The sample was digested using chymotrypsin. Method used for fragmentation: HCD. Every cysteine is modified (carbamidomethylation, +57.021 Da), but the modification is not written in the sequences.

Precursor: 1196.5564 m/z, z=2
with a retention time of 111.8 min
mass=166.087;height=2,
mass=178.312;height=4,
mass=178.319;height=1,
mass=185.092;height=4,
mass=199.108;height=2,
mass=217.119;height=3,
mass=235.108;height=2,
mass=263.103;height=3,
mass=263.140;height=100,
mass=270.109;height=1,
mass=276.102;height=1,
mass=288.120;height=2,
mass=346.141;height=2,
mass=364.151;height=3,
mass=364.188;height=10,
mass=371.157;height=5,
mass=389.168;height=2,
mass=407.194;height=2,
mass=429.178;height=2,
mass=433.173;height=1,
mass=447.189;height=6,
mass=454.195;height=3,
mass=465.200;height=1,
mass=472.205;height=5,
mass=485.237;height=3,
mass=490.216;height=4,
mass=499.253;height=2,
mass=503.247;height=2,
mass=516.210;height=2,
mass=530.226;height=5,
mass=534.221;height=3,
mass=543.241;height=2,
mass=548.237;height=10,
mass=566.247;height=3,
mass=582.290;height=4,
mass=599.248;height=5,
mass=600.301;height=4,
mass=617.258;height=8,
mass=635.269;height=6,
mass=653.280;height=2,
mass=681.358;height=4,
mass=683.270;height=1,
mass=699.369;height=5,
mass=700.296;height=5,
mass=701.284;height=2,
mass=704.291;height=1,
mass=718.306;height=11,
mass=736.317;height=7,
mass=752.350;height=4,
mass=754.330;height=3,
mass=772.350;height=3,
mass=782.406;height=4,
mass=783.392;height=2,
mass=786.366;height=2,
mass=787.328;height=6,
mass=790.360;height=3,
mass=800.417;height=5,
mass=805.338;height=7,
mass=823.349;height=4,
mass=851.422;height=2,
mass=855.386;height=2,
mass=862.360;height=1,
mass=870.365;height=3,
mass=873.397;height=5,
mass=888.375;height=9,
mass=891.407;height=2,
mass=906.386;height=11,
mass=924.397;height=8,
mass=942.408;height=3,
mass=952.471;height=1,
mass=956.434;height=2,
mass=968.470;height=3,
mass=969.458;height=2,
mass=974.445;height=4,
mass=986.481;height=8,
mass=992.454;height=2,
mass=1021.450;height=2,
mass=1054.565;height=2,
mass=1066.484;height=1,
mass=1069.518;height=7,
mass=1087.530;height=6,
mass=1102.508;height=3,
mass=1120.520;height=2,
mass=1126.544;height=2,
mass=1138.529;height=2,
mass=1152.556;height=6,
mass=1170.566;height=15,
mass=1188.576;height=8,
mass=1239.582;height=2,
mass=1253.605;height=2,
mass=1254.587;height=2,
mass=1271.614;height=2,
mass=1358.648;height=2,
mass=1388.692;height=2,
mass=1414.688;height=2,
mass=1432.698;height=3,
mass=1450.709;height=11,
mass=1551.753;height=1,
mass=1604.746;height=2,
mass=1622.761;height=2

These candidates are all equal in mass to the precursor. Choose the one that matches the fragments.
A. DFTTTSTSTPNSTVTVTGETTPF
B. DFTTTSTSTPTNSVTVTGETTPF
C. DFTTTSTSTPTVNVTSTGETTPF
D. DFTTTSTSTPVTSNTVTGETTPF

Option D, DFTTTSTSTPVTSNTVTGETTPF.

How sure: 0.99
Peak assignments: y1 at 166.087; y2 at 263.140; y3 at 364.188; y7 at 752.350; y8 at 851.422; y9 at 952.471; y12 at 1254.587; y14 at 1450.709; y15 at 1551.753; b2 at 263.103; b3 at 364.151; b4 at 465.200; b5 at 566.247; b6 at 653.280; b7 at 754.330; b9 at 942.408; b11 at 1138.529; b12 at 1239.582; y14-H2O at 1432.698; b3-H2O at 346.141; b4-H2O at 447.189; b5-H2O at 548.237; b6-H2O at 635.269; b7-H2O at 736.317; b8-H2O at 823.349; b9-H2O at 924.397; b10-H2O at 1021.450; b11-H2O at 1120.520; b16-H2O at 1622.761; a2 at 235.108; internal TP at 199.108; internal TGE-H2O at 270.109; internal TGE at 288.120; internal TGET at 389.168; internal PVTSN at 499.253; internal PVTSNT at 600.301